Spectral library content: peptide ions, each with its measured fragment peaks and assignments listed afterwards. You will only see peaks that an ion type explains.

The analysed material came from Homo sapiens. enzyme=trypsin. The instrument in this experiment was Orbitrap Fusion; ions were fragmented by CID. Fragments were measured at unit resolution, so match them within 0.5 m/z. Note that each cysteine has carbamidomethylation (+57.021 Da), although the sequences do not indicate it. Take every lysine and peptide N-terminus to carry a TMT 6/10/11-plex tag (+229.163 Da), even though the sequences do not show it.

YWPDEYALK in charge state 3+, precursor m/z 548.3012
362.3 4 y4++
376.3 56 y1+
377.2 9 y1+ M+1
471.3 5 y2-H2O+
489.4 46 y2+
490.3 13 y2+ M+1
533.2 12 b6-H2O++ or y7++
560.4 13 y3+
561.4 4 y3+ M+1
578.0 100 b7++
579.3 8 b2+
634.5 63 b8++
Match confidence: confident

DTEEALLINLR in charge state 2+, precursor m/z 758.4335
575.2 18 b3+
628.3 11 y5+
704.2 25 b4+
705.2 14 b4+ M+1
749.7 100 precursor-H2O++
775.4 21 b5+
812.4 22 y7+
888.4 36 b6+
941.3 17 y8+
Match confidence: confident

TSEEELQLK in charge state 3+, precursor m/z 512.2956
309.4 13 y3++
365.9 8 y4++
376.3 78 y1+
377.3 12 y1+ M+1
403.3 12 b5++
459.9 77 b6++
489.4 57 y2+
490.4 12 y2+ M+1
523.8 33 b7++
580.4 100 b8++
617.5 23 y3+
676.3 4 b4+
805.2 48 b5+
806.4 10 b5+ M+1
918.4 12 b6+
Match confidence: confident

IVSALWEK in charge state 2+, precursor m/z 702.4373
315.3 21 a1+
343.3 49 b1+
376.3 70 y1+
377.3 13 y1+ M+1
442.3 31 b2+
481.8 22 y6++
505.5 43 y2+
529.4 28 b3+
531.5 38 y7++
582.4 21 b4-H2O+
600.6 59 b4+
691.5 81 y3+
693.5 59 precursor-H2O++
713.4 40 b5+
804.5 53 y4+
875.4 31 y5+
899.4 21 b6+
962.3 69 y6+
963.4 20 y6+ M+1
1061.4 100 y7+
1062.5 15 y7+ M+1
Match confidence: confident

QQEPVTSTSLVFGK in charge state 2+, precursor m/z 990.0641
358.2 13 b1+ or y1-H2O+
376.2 15 y1+
433.3 14 y2+
486.3 29 b2+
580.4 34 y3+
587.4 24 a3+
615.3 75 b3+
616.4 18 b3+ M+1
679.4 24 y4+
811.2 14 b5+
879.4 20 y6+
912.5 21 b6+
971.5 24 a7+
980.5 13 y7+
1067.3 45 y8+
1168.6 34 y9+
1364.6 100 y11+
1365.6 22 y11+ M+1
1399.6 32 b11+
1493.9 14 y12+
1546.9 14 b12+
1621.9 17 y13+
Match confidence: confident

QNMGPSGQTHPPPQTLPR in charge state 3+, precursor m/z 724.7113
356.2 3 y6++
404.9 14 y7++
453.5 45 y8++
486.3 4 y4+
521.8 3 y9++
566.0 10 b9++
603.4 16 b3+
614.3 3 y5+
625.6 31 b10-H2O++ or b10-NH3++
634.2 22 b10++
660.3 11 b4+
661.4 6 b4+ M+1
694.4 4 y6-NH3+
711.3 13 y6+
712.4 4 y6+ M+1
808.3 18 y7+
809.4 9 y7+ M+1
901.1 4 b7+
905.4 100 y8+
906.4 52 y8+ M+1
1029.2 8 b8+
1130.2 20 b9+
1131.2 11 b9+ M+1
1267.3 12 b10+
1268.3 10 b10+ M+1
Match confidence: confident